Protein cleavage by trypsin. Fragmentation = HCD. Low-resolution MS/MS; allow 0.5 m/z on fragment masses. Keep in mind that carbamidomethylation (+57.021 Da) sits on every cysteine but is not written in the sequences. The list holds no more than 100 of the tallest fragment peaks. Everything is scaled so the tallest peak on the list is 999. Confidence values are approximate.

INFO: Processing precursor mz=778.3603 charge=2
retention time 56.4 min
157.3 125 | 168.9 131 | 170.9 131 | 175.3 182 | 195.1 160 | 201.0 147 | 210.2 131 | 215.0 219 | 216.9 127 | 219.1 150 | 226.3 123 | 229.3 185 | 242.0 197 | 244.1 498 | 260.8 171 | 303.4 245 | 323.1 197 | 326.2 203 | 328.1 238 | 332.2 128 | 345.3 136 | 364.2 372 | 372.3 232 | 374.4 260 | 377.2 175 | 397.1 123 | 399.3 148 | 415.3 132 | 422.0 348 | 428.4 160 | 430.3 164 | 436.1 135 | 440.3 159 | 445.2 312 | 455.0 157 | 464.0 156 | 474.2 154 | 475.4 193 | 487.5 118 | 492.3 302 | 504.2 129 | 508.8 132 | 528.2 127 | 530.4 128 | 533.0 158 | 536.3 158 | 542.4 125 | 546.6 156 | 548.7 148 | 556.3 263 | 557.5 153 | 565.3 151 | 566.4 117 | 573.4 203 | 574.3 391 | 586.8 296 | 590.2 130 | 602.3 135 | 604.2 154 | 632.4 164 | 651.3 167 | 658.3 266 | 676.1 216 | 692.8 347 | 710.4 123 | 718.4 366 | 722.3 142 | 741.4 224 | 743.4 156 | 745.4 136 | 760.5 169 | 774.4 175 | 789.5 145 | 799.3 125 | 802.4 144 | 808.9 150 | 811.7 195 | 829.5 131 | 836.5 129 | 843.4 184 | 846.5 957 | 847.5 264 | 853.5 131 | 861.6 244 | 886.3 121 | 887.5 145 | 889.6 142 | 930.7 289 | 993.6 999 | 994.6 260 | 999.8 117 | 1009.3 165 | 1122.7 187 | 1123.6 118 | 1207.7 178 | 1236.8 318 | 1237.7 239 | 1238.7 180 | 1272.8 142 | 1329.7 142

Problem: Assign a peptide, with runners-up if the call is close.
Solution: ATFDGAFGAQDTAQR [0.99]

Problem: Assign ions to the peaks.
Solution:
157.3: y1-H2O
175.3: y1
303.4: y2
374.4: y3
474.2: b5-H2O
475.4: y4
492.3: b5
533.0: y10++
573.4: y5-NH3
692.8: y13++
710.4: b7
718.4: y6
789.5: y7
846.5: y8
847.5: y8 isotope
993.6: y9
994.6: y9 isotope
1236.8: y12
1237.7: y12 isotope

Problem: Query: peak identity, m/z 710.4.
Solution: At m/z 710.4 the ion is b7, which denotes the first 7 residues (ATFDGAF), charge 1+.

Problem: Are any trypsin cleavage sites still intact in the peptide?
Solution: No, none.

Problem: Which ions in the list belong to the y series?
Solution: y1, y2, y3, y4, y6, y7, y8, y9, y10, y12 and y13.

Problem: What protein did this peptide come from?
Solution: Nitroreductase (DR_1968, Q9RT01), residues 124 to 138.